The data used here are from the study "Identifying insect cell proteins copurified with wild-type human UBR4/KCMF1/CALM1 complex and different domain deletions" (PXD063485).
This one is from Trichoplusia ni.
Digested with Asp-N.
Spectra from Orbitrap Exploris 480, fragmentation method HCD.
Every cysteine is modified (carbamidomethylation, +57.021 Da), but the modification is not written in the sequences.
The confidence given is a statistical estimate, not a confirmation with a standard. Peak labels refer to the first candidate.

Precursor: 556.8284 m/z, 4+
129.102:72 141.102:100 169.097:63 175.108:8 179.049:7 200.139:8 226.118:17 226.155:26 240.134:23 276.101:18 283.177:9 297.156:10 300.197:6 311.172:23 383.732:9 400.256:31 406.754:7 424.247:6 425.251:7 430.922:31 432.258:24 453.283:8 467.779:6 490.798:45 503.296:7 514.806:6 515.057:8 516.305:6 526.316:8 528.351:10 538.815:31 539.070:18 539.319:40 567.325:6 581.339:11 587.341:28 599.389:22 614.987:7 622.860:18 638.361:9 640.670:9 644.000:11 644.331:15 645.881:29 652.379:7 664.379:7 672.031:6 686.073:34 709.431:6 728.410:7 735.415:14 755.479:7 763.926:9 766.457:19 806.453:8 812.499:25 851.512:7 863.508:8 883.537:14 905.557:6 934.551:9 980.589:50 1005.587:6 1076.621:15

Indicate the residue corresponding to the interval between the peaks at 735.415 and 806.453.
Gap: 71.038 | Match: alanine (A) | Residue mass: 71.037

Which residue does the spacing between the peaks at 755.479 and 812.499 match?
The distance between the peaks is 57.020, which fits the residue mass of glycine (G), 57.021.

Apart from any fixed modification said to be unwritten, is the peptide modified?
Nope.

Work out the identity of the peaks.
141.10 a2+, 169.10 b2+, 175.11 y2+, 200.14 internal AK, 226.12 internal PQ, 226.16 internal KP, 240.13 internal PAA, 297.16 internal PQA, 300.20 y6++, 311.17 internal PAAA, 400.26 y4+, 406.75 y9++, 425.25 internal PQAK, 430.92 y15+++, 467.78 b10++, 490.80 y11++, 514.81 y23++++, 515.06 y23++++ isotope, 516.31 b11++, 526.32 y12++, 528.35 y5+, 539.07 y24++++, 539.32 y24++++ isotope, 567.33 internal PQAKAA, 587.34 b13++, 599.39 y6+, 622.86 b14++, 645.88 y15++, 664.38 b7+, 686.07 y23+++, 735.42 b8+, 755.48 y8+, 763.93 b18++, 806.45 b9+, 812.50 y9+, 883.54 y10+, 934.55 b10+, 980.59 y11+

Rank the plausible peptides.
APPQAKAAAKPAAAPAGGVAKPKVG (almost certain)